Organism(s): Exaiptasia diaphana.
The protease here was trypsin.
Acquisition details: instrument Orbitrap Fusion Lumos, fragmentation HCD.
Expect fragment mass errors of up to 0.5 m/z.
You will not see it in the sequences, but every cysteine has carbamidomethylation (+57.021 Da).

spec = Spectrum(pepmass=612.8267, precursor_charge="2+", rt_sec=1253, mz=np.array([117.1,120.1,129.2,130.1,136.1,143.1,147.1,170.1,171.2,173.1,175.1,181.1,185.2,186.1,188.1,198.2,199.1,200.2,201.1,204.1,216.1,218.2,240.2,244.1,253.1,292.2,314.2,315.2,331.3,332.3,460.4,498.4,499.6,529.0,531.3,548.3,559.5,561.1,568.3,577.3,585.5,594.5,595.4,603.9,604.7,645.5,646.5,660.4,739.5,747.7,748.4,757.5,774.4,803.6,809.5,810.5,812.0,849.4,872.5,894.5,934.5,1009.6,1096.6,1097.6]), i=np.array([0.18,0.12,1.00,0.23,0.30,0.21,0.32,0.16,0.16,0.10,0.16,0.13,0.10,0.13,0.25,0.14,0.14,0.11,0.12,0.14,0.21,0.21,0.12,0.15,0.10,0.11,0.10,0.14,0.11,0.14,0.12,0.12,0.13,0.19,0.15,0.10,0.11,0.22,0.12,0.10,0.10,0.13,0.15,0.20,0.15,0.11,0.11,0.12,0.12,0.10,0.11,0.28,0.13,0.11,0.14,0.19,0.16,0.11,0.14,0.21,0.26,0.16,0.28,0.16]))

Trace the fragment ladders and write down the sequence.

The 2+ precursor at m/z 612.8267 corresponds to a neutral mass of 1223.639 Da.

Take water plus a proton (19.018) as the start and read the y series from the C-terminus:
y1 147.1: +128.1 = K/Q
y2 218.2: +71.1 = A
y3 331.3: +113.1 = L/I
y4 460.4: +129.1 = E
y5 531.3: +70.9 = A
y7 809.5: +278.2 = a mass that would fit D + Y, or F + M, or M + M(+15.99)
y9 1009.6: +200.1 = a mass that would fit A + E, or L/I + S, or T + V
y10 1096.6: +87.0 = S
The whole peptide (MH+) lies 128.0 above the last y ion, matching K/Q

We read the b series from the N-terminus, starting from a proton (1.007):
b2 216.1: +215.1 = a mass that would fit K/Q + S, or N + T
b 894.5: +678.4 = an open gap
Gap from the last b ion to MH+ - H2O: 312.1 = perhaps R + R

Reading, N- to C-terminus: (K/Q)S<gap 200.1><gap 278.2>AELA(K/Q) (unresolved stretches are given as masses). Mass does not tell L from I, so L stands for either.

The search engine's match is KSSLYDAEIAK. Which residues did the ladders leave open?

Gap 200.1 -> SL (200.116)
Gap 278.2 -> YD (278.090)
Peptide mass: 1223.640 Da (calculated).

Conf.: 0.99
Ion assignments:
y1: 147.1
y2: 218.2
y3: 331.3
y4: 460.4
y5: 531.3
y7: 809.5
y9: 1009.6
y10: 1096.6
b2: 216.1
b8: 894.5
y1-H2O: 129.2
y2-NH3: 201.1
y3-NH3: 314.2
b2-H2O: 198.2
b7-NH3: 748.4
a2: 188.1
prec-H2O++: 603.9
immonium Y: 136.1
y10 isotope: 1097.6